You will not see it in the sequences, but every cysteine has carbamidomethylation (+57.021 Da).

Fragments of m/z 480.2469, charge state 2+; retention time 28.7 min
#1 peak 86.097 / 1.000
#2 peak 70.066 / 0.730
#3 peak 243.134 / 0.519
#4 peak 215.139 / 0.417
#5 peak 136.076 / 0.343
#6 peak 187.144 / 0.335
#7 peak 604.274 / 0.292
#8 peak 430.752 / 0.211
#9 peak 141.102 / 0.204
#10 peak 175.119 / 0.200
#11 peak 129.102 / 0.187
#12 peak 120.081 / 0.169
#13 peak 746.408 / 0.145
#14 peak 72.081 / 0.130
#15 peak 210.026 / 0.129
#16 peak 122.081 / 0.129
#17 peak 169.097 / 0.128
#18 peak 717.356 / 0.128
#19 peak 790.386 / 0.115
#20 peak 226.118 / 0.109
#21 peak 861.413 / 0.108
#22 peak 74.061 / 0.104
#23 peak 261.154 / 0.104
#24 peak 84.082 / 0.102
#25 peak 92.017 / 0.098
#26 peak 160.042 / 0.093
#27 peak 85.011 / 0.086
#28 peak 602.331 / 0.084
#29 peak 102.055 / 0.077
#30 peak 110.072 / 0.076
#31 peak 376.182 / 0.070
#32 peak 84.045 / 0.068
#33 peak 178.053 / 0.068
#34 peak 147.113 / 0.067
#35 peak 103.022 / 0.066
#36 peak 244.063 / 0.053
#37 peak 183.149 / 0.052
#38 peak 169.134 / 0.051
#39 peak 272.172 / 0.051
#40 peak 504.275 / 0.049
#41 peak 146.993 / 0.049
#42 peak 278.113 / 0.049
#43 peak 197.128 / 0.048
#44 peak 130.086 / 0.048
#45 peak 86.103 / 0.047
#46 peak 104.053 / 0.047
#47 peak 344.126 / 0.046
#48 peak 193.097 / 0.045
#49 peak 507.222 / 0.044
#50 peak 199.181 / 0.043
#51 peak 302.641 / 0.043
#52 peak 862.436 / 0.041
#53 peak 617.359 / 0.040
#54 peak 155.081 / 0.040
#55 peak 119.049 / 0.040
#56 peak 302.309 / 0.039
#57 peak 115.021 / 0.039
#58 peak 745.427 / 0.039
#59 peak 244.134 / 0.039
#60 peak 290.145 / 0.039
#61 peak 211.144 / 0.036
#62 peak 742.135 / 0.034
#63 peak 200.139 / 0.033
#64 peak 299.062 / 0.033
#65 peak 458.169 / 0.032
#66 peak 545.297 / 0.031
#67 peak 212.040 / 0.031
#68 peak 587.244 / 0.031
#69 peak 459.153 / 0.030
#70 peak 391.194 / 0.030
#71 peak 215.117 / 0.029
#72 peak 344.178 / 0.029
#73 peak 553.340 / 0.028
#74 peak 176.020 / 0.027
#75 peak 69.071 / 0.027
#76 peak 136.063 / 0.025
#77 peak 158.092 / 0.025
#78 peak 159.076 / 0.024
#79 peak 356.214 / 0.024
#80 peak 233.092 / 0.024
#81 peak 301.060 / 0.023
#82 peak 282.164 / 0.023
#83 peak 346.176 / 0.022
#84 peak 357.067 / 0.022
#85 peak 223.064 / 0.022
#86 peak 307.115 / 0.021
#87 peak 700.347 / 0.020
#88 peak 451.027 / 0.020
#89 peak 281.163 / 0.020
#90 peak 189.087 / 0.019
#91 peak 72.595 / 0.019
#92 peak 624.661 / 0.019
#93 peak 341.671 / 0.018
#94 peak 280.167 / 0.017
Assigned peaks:
| m/z | ion |
|---|---|
| 147.113 | y1 |
| 261.154 | y2 |
| 376.182 | y3 |
| 507.222 | y4 |
| 604.274 | y5 |
| 302.641 | y5²⁺ |
| 717.356 | y6 |
| 243.134 | b2 |
| 356.214 | b3 |
| 129.102 | y1-H2O |
| 130.086 | y1-NH3 |
| 587.244 | y5-NH3 |
| 215.139 | a2 |
| 183.149 | int LP-CO |
| 211.144 | int LP |
| 344.126 | int PMD |
| 458.169 | int PMDN |
| 70.066 | P immonium |
| 84.045 | E-H2O immonium |
| 84.082 | K-NH3 immonium |
| 86.097 | L/I immonium |
| 102.055 | E immonium |
| 104.053 | M immonium |
Rank 1: IELPMDNK
Est. probability: 99%
PTMs: none | Formula: C41H70N10O14S | Precursor mass error: -0.1 ppm | Cleavages seen: 6 of 7 | Precursor neutral mass: 958.479 Da

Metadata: Species of origin: Homo sapiens. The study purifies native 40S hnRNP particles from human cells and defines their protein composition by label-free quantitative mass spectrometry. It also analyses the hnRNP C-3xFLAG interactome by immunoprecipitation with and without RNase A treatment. Enzyme used for proteolysis: trypsin.